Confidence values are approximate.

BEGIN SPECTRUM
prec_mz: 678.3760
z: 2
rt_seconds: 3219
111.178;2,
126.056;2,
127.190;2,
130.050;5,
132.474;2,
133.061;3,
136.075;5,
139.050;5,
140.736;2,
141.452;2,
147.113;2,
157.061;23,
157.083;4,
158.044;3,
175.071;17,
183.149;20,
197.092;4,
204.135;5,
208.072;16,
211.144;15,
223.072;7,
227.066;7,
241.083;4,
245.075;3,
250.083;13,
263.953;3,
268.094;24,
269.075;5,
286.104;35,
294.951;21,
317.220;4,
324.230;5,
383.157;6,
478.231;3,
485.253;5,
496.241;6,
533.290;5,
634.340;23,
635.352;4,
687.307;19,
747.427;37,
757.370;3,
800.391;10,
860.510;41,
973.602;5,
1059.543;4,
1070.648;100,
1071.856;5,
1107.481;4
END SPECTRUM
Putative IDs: {"[+42.0106]-DQPIILTSELGK": "near certain, 99%"}
Mods: acetylation on the N-terminus
Error: +2.2 ppm
Explained intensity: 64%
Protein's organism: Homo sapiens
Measured neutral mass: 1354.737 Da
Residues whose order the peaks leave open: S8-E9
Peaks accounted for: y10 (1070.648), y8 (860.510), y7 (747.427), b2 (286.104), b2-H2O (268.094), y6 (634.340), internal PI-CO (183.149), internal PI (211.144), b3 (383.157), b4 (496.241), a1 (130.050), y9 (973.602), internal PII (324.230), y5 (533.290), y2 (204.135), b2-NH3 (269.075), y3 (317.220), b4-H2O (478.231), b1 (158.044), y1 (147.113)

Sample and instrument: The material is from Homo sapiens. Digestion protease: trypsin. Peptides were fragmented with HCD.